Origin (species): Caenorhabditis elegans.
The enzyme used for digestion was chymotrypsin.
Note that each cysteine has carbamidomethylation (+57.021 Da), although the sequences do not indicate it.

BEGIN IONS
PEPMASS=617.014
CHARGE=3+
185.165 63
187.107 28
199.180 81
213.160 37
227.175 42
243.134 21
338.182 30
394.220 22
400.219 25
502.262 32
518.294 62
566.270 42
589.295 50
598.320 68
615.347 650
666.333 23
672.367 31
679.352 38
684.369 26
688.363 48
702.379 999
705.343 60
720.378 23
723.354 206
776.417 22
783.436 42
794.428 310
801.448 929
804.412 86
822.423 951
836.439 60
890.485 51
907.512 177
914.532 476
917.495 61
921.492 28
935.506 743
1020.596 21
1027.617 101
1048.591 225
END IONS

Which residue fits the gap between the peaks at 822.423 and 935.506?
The gap amounts to 113.083; the matching residue is leucine or isoleucine (L/I) at residue mass 113.084.

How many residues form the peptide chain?
Number of residues: 17.

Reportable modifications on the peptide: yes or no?
None.

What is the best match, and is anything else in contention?
KQHNGTGVIIVSPTREL
Certainty: 0.99

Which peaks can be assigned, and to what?
internal-VI-CO 185.17, internal-VS 187.11, internal-II-CO 199.18, internal-VI 213.16, internal-II 227.18, y(2)-H2O 243.13, b(3) 394.22, y(3)-NH3 400.22, y(4) 518.29, y(5)-NH3 598.32, y(5) 615.35, b(6) 666.33, y(6)-H2O 684.37, y(6) 702.38, b(7)-H2O 705.34, b(7) 723.35, y(7)-H2O 783.44, a(8) 794.43, y(7) 801.45, b(8)-H2O 804.41, b(8) 822.42, a(9) 907.51, y(8) 914.53, b(9)-H2O 917.50, b(9) 935.51, a(10) 1020.60, y(9) 1027.62, b(10) 1048.59

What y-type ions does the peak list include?
y4, y5, y6, y7, y8 and y9.

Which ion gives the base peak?
You are looking at y(6) at m/z 702.379, which corresponds to the last 6 residues (SPTREL), charge 1+.

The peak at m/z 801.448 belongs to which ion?
The m/z 801.448 peak is y(7), meaning the last 7 residues (VSPTREL), charge 1+.